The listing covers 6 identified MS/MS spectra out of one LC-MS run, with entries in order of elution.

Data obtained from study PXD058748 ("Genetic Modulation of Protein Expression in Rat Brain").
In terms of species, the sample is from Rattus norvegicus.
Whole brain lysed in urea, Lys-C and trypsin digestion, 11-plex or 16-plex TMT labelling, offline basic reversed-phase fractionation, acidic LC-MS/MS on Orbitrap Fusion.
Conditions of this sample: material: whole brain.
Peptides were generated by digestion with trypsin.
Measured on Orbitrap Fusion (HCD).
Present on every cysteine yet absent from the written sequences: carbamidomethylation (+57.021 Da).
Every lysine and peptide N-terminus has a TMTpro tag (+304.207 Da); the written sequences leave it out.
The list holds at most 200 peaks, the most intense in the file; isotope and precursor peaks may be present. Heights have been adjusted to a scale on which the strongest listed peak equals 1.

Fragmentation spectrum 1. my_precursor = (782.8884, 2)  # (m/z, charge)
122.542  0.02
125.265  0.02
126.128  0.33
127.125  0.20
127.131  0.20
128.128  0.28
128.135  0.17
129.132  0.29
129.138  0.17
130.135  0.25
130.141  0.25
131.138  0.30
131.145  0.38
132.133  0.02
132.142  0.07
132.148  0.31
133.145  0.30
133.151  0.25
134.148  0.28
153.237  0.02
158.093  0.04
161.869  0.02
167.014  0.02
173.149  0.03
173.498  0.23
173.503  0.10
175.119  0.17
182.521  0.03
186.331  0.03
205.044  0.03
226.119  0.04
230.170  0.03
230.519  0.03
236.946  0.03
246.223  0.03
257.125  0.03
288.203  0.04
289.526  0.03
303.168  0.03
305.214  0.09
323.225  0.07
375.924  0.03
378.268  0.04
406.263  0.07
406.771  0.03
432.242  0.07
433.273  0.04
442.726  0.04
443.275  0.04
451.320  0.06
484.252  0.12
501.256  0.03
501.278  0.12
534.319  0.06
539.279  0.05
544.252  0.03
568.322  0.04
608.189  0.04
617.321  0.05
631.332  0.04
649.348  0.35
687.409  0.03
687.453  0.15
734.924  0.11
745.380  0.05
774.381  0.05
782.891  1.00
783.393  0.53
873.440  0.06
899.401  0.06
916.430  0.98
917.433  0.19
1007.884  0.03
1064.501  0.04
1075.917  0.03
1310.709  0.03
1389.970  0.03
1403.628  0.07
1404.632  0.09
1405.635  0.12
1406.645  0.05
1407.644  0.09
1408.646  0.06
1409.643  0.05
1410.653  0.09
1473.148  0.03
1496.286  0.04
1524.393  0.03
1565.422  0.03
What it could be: {"TQDPCSAPQTR": "good"}
Calculated monoisotopic mass: 1563.7636 Da
Precursor mass error: -0.9 ppm
Order taken from the database: P4-A7, P8-T10
Identified fragments: reporter at 126.128, reporter at 127.125, reporter at 127.131, reporter at 128.128, reporter at 128.135, reporter at 129.132, reporter at 129.138, reporter at 130.135, reporter at 130.141, reporter at 131.138, reporter at 131.145, reporter at 132.133, reporter at 132.142, reporter at 132.148, reporter at 133.145, reporter at 133.151, reporter at 134.148, y(1)-NH3 at 158.093, y(1) at 175.119, internal PQ at 226.119, cleaved tag at 305.214, a(1) at 378.268, b(1) at 406.263, y(4)-NH3 at 484.252, y(4) at 501.278, b(2) at 534.319, b(3)-H2O at 631.332, b(3) at 649.348, precursor-NH3++ at 774.381, precursor++ at 782.891, precursor++ M+1 at 783.393, y(8)-NH3 at 899.401, y(8) at 916.430, y(8) M+1 at 917.433, b(7) at 1064.501

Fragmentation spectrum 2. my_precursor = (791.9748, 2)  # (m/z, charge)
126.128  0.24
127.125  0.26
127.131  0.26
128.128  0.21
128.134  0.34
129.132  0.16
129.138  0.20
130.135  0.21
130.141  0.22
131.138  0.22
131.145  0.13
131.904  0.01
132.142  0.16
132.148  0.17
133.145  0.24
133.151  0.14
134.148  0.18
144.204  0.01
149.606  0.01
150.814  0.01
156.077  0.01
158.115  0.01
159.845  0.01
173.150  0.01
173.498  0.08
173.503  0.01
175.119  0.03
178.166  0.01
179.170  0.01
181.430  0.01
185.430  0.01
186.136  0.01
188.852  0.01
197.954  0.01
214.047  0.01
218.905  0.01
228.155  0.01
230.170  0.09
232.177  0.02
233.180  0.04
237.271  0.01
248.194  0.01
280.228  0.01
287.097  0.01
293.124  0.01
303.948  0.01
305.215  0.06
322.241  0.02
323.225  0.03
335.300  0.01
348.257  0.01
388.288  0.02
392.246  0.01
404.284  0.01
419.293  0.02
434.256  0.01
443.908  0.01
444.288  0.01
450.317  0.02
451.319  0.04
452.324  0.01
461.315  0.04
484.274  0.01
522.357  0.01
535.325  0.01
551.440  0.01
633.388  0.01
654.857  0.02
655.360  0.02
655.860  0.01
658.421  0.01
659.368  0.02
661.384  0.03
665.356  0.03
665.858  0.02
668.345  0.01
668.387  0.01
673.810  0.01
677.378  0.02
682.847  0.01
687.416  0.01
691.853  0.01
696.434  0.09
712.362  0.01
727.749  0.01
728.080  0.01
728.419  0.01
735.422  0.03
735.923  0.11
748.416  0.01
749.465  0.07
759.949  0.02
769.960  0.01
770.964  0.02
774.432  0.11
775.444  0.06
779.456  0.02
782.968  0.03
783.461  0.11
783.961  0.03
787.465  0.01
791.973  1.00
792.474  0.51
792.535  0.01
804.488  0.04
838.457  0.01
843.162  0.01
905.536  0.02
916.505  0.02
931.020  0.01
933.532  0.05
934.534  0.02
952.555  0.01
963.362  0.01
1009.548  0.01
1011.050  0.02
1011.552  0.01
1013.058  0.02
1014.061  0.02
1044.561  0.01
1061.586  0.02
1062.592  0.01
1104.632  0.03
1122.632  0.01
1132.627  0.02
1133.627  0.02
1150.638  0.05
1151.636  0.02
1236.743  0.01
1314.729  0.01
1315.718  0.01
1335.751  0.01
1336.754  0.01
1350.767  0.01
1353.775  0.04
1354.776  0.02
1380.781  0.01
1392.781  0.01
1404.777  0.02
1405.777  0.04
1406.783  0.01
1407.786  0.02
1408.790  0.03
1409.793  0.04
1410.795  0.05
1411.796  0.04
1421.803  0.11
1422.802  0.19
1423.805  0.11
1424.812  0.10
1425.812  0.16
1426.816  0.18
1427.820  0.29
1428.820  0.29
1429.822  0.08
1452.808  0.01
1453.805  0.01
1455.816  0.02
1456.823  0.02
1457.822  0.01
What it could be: {"RLTEEQAK": "firm"}
Calculated monoisotopic mass: 1581.9336 Da
Precursor mass error: +0.9 ppm
Order taken from the database: T3-E4
Identified fragments: reporter at 126.128, reporter at 127.125, reporter at 127.131, reporter at 128.128, reporter at 128.134, reporter at 129.132, reporter at 129.138, reporter at 130.135, reporter at 130.141, reporter at 131.138, reporter at 131.145, reporter at 132.142, reporter at 132.148, reporter at 133.145, reporter at 133.151, reporter at 134.148, cleaved tag at 305.215, y(1) at 451.319, y(1) M+1 at 452.324, b(1) at 461.315, y(2) at 522.357, y(3)-NH3 at 633.388, b(3)-NH3 at 658.421, y(4) at 779.456, precursor-H2O++ at 782.968, precursor-NH3++ at 783.461, precursor-NH3++ M+1 at 783.961, b(4)-NH3 at 787.465, precursor++ at 791.973, precursor++ M+1 at 792.474, b(4) at 804.488, a(5) at 905.536, b(5)-NH3 at 916.505, b(5) at 933.532, b(5) M+1 at 934.534, y(6) at 1009.548, b(6)-NH3 at 1044.561, b(6) at 1061.586, b(6) M+1 at 1062.592, a(7) at 1104.632, y(7) at 1122.632, b(7) at 1132.627, b(7) M+1 at 1133.627

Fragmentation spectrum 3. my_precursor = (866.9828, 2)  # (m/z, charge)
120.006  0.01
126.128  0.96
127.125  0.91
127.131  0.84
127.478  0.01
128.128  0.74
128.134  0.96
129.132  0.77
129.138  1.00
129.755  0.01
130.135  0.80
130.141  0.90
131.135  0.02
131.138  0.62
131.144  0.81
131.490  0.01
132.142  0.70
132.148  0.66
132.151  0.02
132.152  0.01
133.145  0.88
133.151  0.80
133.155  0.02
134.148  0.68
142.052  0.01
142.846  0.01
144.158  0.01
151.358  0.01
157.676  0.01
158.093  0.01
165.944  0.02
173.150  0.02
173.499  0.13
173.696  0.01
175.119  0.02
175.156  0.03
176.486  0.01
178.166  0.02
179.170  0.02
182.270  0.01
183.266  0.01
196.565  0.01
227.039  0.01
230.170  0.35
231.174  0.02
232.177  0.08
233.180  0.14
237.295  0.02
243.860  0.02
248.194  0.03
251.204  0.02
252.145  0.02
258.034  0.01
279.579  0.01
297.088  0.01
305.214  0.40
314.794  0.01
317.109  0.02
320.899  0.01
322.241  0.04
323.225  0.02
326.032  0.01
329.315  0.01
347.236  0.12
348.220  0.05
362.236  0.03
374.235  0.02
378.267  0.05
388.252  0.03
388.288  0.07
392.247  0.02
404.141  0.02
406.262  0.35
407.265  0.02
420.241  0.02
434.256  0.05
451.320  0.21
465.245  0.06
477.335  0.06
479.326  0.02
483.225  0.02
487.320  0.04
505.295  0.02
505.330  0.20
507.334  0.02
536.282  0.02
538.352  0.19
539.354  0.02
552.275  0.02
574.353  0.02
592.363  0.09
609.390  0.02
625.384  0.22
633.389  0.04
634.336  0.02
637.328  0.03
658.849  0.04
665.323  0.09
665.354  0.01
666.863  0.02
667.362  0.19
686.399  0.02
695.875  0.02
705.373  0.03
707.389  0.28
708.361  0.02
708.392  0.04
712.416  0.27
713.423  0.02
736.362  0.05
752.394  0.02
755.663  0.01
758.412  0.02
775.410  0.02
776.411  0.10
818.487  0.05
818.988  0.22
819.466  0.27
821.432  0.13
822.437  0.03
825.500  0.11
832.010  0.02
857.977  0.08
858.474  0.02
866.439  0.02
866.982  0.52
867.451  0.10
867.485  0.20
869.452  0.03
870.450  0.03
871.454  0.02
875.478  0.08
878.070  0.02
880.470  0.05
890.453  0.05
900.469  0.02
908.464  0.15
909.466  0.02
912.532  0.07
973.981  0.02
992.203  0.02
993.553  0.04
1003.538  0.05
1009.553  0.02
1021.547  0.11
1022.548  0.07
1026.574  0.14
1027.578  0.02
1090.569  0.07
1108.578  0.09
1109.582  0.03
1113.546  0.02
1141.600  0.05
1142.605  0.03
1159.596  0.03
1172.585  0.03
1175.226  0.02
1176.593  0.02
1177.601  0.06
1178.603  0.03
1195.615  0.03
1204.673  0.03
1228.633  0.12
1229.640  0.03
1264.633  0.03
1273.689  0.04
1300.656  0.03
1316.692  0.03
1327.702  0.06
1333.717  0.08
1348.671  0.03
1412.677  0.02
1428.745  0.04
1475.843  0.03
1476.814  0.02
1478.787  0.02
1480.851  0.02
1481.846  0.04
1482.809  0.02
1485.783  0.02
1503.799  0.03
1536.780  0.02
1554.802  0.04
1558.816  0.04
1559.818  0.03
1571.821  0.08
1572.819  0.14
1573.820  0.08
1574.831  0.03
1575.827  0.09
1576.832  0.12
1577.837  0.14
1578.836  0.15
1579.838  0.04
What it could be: {"TVSDNSLSSSK": "firm"}
Calculated monoisotopic mass: 1731.9500 Da
Precursor mass error: +0.6 ppm
Order taken from the database: none
Identified fragments: reporter at 126.128, reporter at 127.125, reporter at 127.131, reporter at 128.128, reporter at 128.134, reporter at 129.132, reporter at 129.138, reporter at 130.135, reporter at 130.141, reporter at 131.135, reporter at 131.138, reporter at 131.144, reporter at 132.142, reporter at 132.148, reporter at 132.151, reporter at 132.152, reporter at 133.145, reporter at 133.151, reporter at 133.155, reporter at 134.148, cleaved tag at 305.214, internal SDN at 317.109, a(1) at 378.267, internal SDNS at 404.141, b(1) at 406.262, b(1) M+1 at 407.265, y(1) at 451.320, a(2) at 477.335, b(2)-H2O at 487.320, b(2) at 505.330, y(2) at 538.352, y(2) M+1 at 539.354, b(3)-H2O at 574.353, b(3) at 592.363, y(3) at 625.384, b(4) at 707.389, b(4) M+1 at 708.392, y(4) at 712.416, y(4) M+1 at 713.423, b(5) at 821.432, b(5) M+1 at 822.437, y(5) at 825.500, precursor-H2O++ at 857.977, precursor-H2O++ M+1 at 858.474, precursor++ at 866.982, precursor++ M+1 at 867.485, a(6) at 880.470, b(6)-H2O at 890.453, b(6) at 908.464, b(6) M+1 at 909.466, y(6) at 912.532, a(7) at 993.553, b(7)-H2O at 1003.538, y(7)-NH3 at 1009.553, b(7) at 1021.547, b(7) M+1 at 1022.548, y(7) at 1026.574, y(7) M+1 at 1027.578, b(8)-H2O at 1090.569, b(8) at 1108.578, b(8) M+1 at 1109.582, y(8) at 1141.600, y(8) M+1 at 1142.605, b(9)-H2O at 1177.601, b(9)-H2O M+1 at 1178.603, b(9) at 1195.615, y(9) at 1228.633, y(9) M+1 at 1229.640, b(10)-H2O at 1264.633, y(10) at 1327.702

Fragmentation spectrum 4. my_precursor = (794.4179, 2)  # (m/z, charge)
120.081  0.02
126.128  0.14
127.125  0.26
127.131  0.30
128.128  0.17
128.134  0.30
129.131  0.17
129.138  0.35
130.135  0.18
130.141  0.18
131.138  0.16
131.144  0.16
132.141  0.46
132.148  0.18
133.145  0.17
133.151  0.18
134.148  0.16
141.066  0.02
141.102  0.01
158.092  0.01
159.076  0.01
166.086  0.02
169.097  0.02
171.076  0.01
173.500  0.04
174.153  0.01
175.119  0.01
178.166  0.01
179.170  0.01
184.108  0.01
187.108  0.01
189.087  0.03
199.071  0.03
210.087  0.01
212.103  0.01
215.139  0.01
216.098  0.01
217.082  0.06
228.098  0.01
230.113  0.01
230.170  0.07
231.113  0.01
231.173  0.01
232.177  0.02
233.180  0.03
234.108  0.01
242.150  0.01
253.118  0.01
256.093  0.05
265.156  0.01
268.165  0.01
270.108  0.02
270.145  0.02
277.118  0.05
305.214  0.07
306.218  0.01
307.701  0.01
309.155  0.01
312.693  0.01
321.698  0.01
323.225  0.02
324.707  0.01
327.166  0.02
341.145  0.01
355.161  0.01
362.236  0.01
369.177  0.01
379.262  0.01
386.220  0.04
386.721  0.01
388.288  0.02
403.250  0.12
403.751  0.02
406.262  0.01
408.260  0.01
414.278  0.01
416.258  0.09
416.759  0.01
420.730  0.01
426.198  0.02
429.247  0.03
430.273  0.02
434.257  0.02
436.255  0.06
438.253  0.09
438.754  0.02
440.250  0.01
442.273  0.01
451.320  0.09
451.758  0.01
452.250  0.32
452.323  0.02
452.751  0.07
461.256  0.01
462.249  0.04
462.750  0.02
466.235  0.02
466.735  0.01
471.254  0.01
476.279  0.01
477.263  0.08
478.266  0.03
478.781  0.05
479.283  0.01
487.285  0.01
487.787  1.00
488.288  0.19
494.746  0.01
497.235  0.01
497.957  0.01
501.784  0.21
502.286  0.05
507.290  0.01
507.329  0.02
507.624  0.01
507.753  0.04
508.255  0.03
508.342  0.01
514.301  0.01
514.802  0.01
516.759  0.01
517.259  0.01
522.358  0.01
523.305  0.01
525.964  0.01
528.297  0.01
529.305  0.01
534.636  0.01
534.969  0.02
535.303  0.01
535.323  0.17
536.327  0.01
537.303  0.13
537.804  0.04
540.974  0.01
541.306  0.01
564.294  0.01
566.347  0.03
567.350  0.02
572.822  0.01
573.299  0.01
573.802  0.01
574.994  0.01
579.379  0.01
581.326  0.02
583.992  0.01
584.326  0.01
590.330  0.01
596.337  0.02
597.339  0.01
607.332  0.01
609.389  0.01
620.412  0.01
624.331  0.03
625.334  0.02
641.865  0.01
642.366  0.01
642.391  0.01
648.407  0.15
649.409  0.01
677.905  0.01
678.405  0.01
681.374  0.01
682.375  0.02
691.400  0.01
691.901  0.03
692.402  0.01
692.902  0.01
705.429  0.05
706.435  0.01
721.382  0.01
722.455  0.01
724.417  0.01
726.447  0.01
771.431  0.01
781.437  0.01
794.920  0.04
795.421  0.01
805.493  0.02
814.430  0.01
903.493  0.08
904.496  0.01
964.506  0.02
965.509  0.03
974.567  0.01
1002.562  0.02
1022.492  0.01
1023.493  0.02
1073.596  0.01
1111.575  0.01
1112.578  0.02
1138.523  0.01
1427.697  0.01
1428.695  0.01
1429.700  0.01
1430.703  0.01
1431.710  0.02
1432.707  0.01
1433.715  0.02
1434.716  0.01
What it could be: {"GDFPWDDK": "good"}
Calculated monoisotopic mass: 1586.8226 Da
Precursor mass error: -0.9 ppm
Order taken from the database: none
Identified fragments: immonium F at 120.081, reporter at 126.128, reporter at 127.125, reporter at 127.131, reporter at 128.128, reporter at 128.134, reporter at 129.131, reporter at 129.138, reporter at 130.135, reporter at 130.141, reporter at 131.138, reporter at 131.144, reporter at 132.141, reporter at 132.148, reporter at 133.145, reporter at 133.151, reporter at 134.148, cleaved tag at 305.214, cleaved tag M+1 at 306.218, b(1) at 362.236, y(1) at 451.320, y(1) M+1 at 452.323, b(2) at 477.263, b(2) M+1 at 478.266, y(2) at 566.347, y(2) M+1 at 567.350, a(3) at 596.337, a(3) M+1 at 597.339, b(3) at 624.331, b(3) M+1 at 625.334, y(3) at 681.374, b(4) at 721.382, y(5) at 964.506, b(6) at 1022.492, y(6) at 1111.575

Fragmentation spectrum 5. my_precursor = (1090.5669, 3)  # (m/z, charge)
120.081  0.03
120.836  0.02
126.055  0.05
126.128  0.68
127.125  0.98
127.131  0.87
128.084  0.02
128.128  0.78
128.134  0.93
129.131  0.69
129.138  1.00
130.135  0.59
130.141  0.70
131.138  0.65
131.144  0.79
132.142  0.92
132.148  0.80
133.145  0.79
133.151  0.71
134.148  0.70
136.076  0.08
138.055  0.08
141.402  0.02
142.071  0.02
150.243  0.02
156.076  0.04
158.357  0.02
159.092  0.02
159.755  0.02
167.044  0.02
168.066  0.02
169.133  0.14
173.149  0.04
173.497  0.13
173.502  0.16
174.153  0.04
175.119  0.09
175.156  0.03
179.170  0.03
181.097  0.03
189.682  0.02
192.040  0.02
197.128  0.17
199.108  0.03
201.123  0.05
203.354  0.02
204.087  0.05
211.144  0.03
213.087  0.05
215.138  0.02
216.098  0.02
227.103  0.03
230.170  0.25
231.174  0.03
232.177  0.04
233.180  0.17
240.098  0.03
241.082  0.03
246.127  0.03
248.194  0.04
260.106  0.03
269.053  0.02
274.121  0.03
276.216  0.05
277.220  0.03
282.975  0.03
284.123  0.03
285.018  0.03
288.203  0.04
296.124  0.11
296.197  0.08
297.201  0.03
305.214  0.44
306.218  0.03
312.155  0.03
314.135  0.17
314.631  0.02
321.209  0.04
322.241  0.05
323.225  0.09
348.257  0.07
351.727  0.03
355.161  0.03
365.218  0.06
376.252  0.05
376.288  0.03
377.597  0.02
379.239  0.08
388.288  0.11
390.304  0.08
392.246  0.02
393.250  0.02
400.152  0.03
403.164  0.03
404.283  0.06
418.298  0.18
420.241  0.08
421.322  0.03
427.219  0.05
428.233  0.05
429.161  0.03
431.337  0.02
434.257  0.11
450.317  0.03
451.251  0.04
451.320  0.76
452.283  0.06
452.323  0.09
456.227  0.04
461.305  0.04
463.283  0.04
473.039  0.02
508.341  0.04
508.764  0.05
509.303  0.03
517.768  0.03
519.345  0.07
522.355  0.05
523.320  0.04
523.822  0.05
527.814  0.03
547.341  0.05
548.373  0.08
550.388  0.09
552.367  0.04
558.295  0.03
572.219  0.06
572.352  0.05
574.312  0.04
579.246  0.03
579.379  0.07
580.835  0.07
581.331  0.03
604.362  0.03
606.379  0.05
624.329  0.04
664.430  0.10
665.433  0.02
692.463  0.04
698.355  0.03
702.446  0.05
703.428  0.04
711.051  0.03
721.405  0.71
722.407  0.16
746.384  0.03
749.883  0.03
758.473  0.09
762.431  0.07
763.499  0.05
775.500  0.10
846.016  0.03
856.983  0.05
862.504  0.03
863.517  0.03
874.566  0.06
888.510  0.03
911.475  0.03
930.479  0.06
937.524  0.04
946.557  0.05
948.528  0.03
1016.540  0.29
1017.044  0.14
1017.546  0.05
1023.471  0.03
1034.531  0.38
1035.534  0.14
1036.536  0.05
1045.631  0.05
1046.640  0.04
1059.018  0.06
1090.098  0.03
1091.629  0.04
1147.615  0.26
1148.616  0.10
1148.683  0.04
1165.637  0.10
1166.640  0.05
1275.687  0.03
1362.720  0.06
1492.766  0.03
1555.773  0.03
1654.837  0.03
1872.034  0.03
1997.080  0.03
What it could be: {"LTSDPTDIPVVCLESDNGNVM(ox)IQK": "good"}
Calculated monoisotopic mass: 3268.6816 Da
Precursor mass error: -0.8 ppm
Order taken from the database: P5-D7, P9-M21
Identified fragments: reporter at 126.128, reporter at 127.125, reporter at 127.131, reporter at 128.128, reporter at 128.134, reporter at 129.131, reporter at 129.138, reporter at 130.135, reporter at 130.141, reporter at 131.138, reporter at 131.144, reporter at 132.142, reporter at 132.148, reporter at 133.145, reporter at 133.151, reporter at 134.148, internal DPT-H2O at 296.124, internal PVV at 296.197, internal PVV M+1 at 297.201, cleaved tag at 305.214, cleaved tag M+1 at 306.218, internal DPT at 314.135, a(1) at 390.304, internal CLE at 403.164, b(1) at 418.298, internal PTDI at 427.219, internal DPTD at 429.161, y(1) at 451.320, y(1) M+1 at 452.323, internal PVVC at 456.227, b(2) at 519.345, y(2) at 579.379, b(3) at 606.379, y(3) at 692.463, internal PVVCLE at 698.355, b(4) at 721.405, b(4) M+1 at 722.407, y(4)-CH4SO at 775.500, y(5)-CH4SO at 874.566, b(7) at 1034.531, b(7) M+1 at 1035.534, b(7) M+2 at 1036.536, y(7)-CH4SO at 1045.631, y(7)-CH4SO M+1 at 1046.640, b(8) at 1147.615, b(8) M+1 at 1148.616

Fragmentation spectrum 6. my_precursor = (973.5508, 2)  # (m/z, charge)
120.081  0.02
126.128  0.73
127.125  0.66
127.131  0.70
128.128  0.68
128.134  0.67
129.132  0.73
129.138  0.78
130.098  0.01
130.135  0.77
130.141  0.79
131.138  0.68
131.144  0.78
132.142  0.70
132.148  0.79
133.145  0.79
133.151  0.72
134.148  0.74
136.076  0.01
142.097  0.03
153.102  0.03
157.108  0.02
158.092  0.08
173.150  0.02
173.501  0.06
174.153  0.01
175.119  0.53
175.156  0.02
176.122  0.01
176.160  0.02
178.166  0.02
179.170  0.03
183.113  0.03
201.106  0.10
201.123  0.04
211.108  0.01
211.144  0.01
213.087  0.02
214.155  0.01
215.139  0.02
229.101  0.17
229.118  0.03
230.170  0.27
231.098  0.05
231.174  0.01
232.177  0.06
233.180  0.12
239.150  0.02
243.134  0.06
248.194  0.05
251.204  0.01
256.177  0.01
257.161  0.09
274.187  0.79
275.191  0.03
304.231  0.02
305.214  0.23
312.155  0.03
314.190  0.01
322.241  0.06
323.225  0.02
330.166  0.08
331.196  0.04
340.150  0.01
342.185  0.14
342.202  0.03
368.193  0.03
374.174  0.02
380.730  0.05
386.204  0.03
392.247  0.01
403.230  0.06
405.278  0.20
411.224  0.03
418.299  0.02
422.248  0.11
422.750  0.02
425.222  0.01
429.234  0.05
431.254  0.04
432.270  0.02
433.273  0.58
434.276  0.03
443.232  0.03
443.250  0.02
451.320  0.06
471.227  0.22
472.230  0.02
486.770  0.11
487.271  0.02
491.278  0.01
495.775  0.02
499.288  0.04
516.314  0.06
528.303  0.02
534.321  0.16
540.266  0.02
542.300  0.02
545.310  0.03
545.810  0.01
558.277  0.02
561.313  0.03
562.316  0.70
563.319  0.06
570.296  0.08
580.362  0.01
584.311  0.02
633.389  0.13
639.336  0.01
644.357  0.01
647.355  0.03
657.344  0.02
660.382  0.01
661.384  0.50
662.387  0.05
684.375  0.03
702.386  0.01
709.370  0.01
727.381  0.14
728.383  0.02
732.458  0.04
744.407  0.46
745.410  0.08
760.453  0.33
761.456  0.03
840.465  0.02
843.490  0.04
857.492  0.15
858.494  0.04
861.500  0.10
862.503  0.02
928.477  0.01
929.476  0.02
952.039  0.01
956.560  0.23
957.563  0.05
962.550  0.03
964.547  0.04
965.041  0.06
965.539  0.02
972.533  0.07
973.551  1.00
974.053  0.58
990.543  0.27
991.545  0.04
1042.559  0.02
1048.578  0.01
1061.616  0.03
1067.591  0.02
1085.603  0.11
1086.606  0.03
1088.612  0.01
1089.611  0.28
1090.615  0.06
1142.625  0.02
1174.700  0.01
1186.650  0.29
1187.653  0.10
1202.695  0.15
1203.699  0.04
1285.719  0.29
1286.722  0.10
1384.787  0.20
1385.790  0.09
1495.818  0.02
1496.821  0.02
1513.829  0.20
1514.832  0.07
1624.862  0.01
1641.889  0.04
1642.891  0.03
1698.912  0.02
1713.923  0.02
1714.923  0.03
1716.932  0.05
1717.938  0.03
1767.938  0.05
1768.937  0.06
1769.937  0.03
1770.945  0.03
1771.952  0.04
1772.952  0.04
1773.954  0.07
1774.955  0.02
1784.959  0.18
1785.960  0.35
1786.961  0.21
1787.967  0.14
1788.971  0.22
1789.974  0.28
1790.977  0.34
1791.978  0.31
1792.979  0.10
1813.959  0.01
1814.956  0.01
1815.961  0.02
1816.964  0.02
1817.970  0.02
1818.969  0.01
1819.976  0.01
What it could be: {"QEVVTEVIPMLEVR": "firm"}
Calculated monoisotopic mass: 1945.0879 Da
Precursor mass error: -0.4 ppm
Order taken from the database: none
Identified fragments: reporter at 126.128, reporter at 127.125, reporter at 127.131, reporter at 128.128, reporter at 128.134, reporter at 129.132, reporter at 129.138, reporter at 130.135, reporter at 130.141, reporter at 131.138, reporter at 131.144, reporter at 132.142, reporter at 132.148, reporter at 133.145, reporter at 133.151, reporter at 134.148, y(1)-H2O at 157.108, y(1)-NH3 at 158.092, y(1) at 175.119, y(1) M+1 at 176.122, internal VT-H2O at 183.113, internal PM-CO at 201.106, internal VT at 201.123, internal EV-H2O at 211.108, internal IP at 211.144, internal TE-H2O at 213.087, internal LE-CO at 215.139, internal PM at 229.101, internal EV at 229.118, internal TE at 231.098, internal LE at 243.134, y(2)-H2O at 256.177, y(2)-NH3 at 257.161, y(2) at 274.187, y(2) M+1 at 275.191, cleaved tag at 305.214, internal VTE-H2O at 312.155, internal VTE at 330.166, internal IPM at 342.185, internal EVI at 342.202, internal MLE at 374.174, y(3)-NH3 at 386.204, y(3) at 403.230, a(1) at 405.278, internal EVVT at 429.234, b(1) at 433.273, b(1) M+1 at 434.276, internal TEVI at 443.250, internal PMLE at 471.227, internal PMLE M+1 at 472.230, y(4)-NH3 at 499.288, y(4) at 516.314, a(2) at 534.321, b(2) at 562.316, b(2) M+1 at 563.319, internal PMLEV at 570.296, a(3) at 633.389, b(3)-NH3 at 644.357, y(5) at 647.355, b(3) at 661.384, b(3) M+1 at 662.387, y(6)-NH3 at 727.381, y(6)-NH3 M+1 at 728.383, a(4) at 732.458, y(6) at 744.407, y(6) M+1 at 745.410, b(4) at 760.453, b(4) M+1 at 761.456, y(7)-NH3 at 840.465, b(5)-H2O at 843.490, y(7) at 857.492, y(7) M+1 at 858.494, b(5) at 861.500, b(5) M+1 at 862.503, y(8) at 956.560, y(8) M+1 at 957.563, a(6) at 962.550, precursor-H2O++ at 964.547, precursor-NH3++ at 965.041, precursor-NH3++ M+1 at 965.539, precursor++ at 973.551, precursor++ M+1 at 974.053, b(6) at 990.543, b(6) M+1 at 991.545, a(7) at 1061.616, y(9)-H2O at 1067.591, y(9) at 1085.603, y(9) M+1 at 1086.606, b(7) at 1089.611, b(7) M+1 at 1090.615, a(8) at 1174.700, y(10) at 1186.650, y(10) M+1 at 1187.653, b(8) at 1202.695, b(8) M+1 at 1203.699, y(11) at 1285.719, y(11) M+1 at 1286.722, y(12) at 1384.787, y(12) M+1 at 1385.790, y(13)-H2O at 1495.818, y(13)-H2O M+1 at 1496.821, y(13) at 1513.829, y(13) M+1 at 1514.832